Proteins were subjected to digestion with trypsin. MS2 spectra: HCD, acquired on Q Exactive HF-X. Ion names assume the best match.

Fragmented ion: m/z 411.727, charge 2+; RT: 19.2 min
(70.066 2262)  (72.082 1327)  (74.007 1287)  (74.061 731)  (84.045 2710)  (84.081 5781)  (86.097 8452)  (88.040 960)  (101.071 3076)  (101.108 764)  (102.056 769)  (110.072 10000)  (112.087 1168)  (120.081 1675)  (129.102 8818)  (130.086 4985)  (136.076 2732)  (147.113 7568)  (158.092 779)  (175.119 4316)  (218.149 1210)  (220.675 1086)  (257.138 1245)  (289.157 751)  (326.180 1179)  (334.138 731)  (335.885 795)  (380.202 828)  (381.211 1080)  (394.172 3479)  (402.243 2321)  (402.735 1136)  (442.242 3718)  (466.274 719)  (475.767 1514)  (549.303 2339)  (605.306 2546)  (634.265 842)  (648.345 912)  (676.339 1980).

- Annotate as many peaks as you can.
  y1 +K 147.113, y2 +A 218.149, y3 +Y 381.211, b4 442.242, b5 +Y 605.306, b6 +A 676.339, y1-H2O 129.102, y1-NH3 130.086, a6 648.345, imm(K-NH3) 84.081, imm(L/I) 86.097, imm(D) 88.040, imm(K) 101.108, imm(R-NH3) 112.087, imm(Y) 136.076

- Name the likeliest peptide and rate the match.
  1. GRLDYAK	good, 90%

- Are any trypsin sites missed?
  1 in total, after R2.

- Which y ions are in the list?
  y1, y2 and y3.

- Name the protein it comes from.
  All trans-polyprenyl-diphosphate synthase PDSS2 (PDSS2, Q86YH6), residues 341 to 347.

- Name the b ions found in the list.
  b4, b5 and b6.